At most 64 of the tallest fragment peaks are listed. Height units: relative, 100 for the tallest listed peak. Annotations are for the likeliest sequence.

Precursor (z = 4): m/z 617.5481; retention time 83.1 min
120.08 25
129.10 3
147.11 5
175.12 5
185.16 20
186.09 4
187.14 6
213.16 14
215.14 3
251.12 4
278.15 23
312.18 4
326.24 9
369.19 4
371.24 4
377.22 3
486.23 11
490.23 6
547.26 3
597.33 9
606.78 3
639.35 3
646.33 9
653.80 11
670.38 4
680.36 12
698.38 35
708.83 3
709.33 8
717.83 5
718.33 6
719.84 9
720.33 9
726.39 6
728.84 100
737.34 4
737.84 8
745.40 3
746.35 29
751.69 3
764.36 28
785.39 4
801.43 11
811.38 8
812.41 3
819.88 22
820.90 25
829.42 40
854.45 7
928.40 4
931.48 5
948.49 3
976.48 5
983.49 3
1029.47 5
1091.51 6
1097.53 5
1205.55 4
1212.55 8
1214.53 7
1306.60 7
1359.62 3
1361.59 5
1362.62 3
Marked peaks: {"immonium F": 120.08, "y1-H2O": 129.10, "y1": 147.11, "int(GQ)": 186.09, "a2": 187.14, "b2": 215.14, "y2": 278.15, "b3": 371.24, "y4": 490.23, "b5": 597.33, "y5": 646.33, "y10++": 653.80, "b6-H2O": 680.36, "b6": 698.38, "y11-H2O++": 708.83, "y11-NH3++": 709.33, "y11++": 717.83, "y11++ 13C": 718.33, "y12-H2O++": 737.34, "y12-NH3++": 737.84, "y6": 745.40, "y12++": 746.35, "y18+++": 751.69, "a7": 801.43, "y13++": 819.88, "b7": 829.42, "y7": 931.48, "y8": 1091.51, "y9": 1205.55, "y10": 1306.60, "b12-NH3": 1359.62}
Top candidate: TLRPETMFGQTNC[Carbamidomethyl]WVRPDMK (prob. 99%)
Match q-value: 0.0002
Protein match: Leucine--tRNA ligase, cytoplasmic (LARS1, Q9P2J5)
Location: 293-312
Taxon: Homo sapiens
Peptide ends: one end was not made by the enzyme
Order not shown by the fragments: T1-L2, P4-E5, P17-D18

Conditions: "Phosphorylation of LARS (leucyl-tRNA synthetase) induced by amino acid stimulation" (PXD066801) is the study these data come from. The material is from Homo sapiens. The sample: strain: HEK293T; material: cells; genotype: overexpression of FLAG-tagged LARS; extract: anti-FLAG affinity purification, in-gel digest of LARS band. Proteins were proteolysed with trypsin. Measurements were performed with Orbitrap Eclipse as the instrument.